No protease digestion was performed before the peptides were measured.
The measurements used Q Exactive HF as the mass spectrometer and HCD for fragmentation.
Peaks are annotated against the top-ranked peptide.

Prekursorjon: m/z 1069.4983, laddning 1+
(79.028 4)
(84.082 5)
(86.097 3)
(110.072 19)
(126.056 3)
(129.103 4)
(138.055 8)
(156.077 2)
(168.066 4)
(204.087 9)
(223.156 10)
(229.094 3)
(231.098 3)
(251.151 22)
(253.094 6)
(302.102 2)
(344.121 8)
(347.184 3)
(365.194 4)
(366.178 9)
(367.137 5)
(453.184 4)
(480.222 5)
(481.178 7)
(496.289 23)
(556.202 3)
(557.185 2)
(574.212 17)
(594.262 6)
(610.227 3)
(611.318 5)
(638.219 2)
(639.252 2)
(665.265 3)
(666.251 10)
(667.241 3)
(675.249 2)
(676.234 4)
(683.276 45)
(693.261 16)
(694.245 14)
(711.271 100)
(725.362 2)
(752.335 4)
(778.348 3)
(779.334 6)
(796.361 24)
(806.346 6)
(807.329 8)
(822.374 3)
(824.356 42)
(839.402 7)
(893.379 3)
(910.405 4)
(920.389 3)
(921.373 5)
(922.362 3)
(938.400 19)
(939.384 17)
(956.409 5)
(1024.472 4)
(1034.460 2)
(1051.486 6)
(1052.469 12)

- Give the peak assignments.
  86.097 (Imm-L/I), 110.072 (Imm-H), 223.156 (HI-CO internal), 229.094 (NN internal), 231.098 (b(2)), 251.151 (HI internal), 253.094 (DH internal), 344.121 (NND internal), 365.194 (HIN internal), 366.178 (DHI internal), 367.137 (NDH internal), 480.222 (NDHI internal), 481.178 (NNDH internal), 496.289 (y(4)), 556.202 (b(5)-H2O), 557.185 (b(5)-NH3), 574.212 (b(5)), 611.318 (y(5)), 683.276 (a(6)), 693.261 (b(6)-H2O), 694.245 (b(6)-NH3), 711.271 (b(6)), 725.362 (y(6)), 796.361 (a(7)), 806.346 (b(7)-H2O), 807.329 (b(7)-NH3), 822.374 (y(7)-NH3), 824.356 (b(7)), 839.402 (y(7)), 910.405 (a(8)), 920.389 (b(8)-H2O), 921.373 (b(8)-NH3), 938.400 (b(8)), 1051.486 (precursor-H2O), 1052.469 (precursor-NH3)

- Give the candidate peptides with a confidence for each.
  TENNDHINL
Confidence in the match: high

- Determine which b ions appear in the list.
  b2, b5, b6, b7 and b8.